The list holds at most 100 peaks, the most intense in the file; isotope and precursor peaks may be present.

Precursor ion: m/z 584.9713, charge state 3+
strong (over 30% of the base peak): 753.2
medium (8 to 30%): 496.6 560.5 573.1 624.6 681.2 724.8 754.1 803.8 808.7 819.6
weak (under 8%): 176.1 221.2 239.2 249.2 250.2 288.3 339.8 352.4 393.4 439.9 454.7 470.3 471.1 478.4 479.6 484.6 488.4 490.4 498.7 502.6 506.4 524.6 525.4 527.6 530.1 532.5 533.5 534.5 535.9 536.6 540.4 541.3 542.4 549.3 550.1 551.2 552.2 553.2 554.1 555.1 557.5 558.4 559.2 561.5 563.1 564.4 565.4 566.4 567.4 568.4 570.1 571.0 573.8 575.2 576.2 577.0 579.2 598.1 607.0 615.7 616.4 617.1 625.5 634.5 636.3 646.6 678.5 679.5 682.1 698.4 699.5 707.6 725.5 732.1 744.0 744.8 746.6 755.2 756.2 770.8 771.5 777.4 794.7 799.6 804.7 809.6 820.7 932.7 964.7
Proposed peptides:
#1 FTGSLQQLTVHPD(+57.02)PR (65%)
#2 FTGSLQQLTVH(+57.02)PDPR (5%)
The site of the modification is ambiguous.
Fragment ions for the first candidate: 753.2 (y(13)^2+), 624.6 (y(10)^2+), 803.8 (y(14)^2+), 681.2 (y(11)^2+), 724.8 (y(12)^2+), 560.5 (y(9)^2+), 496.6 (y(8)^2+), 439.9 (y(7)^2+), 249.2 (b(2)), 541.3 (y(4)), 221.2 (a(2)), 542.4 (y(4) 13C)

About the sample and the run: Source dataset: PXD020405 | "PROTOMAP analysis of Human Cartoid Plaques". The sample was obtained from Homo sapiens. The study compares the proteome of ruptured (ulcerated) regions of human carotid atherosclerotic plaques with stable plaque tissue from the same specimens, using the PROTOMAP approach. Sample details: material: carotid atherosclerotic plaque tissue; clinical group: carotid atherosclerosis; method: SDS-PAGE in-gel tryptic digest, label-free LC-MS/MS; fraction: gel band 1. Digestion: trypsin. Fragmentation used: CID. MS2 resolution: low (0.5 m/z tolerance).